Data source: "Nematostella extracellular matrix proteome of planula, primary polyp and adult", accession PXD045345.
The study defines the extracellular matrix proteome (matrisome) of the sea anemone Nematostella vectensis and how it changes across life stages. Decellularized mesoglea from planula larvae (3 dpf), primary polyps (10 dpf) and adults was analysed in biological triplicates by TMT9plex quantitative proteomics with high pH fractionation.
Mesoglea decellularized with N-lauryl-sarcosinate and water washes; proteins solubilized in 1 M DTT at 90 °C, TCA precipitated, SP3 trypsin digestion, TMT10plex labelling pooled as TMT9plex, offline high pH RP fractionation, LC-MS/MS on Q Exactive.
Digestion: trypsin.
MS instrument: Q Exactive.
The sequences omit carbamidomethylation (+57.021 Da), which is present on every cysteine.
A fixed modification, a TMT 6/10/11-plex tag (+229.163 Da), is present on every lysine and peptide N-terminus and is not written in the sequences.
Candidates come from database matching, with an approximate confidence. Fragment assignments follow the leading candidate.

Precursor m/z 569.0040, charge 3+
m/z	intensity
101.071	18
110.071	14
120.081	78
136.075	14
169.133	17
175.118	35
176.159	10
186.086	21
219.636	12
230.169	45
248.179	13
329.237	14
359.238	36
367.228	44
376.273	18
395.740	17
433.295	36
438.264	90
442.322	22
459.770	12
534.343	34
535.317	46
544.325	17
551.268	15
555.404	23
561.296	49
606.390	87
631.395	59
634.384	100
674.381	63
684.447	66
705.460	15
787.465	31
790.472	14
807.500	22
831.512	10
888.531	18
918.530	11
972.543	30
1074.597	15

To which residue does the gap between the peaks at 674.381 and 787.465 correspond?
Gap of 113.084 observed, consistent with residue mass 113.084 for leucine or isoleucine (L/I).

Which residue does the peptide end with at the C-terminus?
Arginine, written R.

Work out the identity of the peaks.
175.118: y1+; 359.238: y3+; 561.296: y5+; 674.381: y6+; 787.465: y7+; 972.543: y9+; 367.228: b1+; 438.264: b2+; 219.636: b2++; 535.317: b3+; 634.384: b4+; 790.472: b6+; 395.740: b6++; 918.530: b7+; 459.770: b7++; 606.390: a4+; 186.086: internal GQ; 101.071: Imm-Q; 110.071: Imm-H; 230.169: intact tag

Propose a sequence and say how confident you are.
HAPVVGQILSDLAR
Confidence: very strong, 99%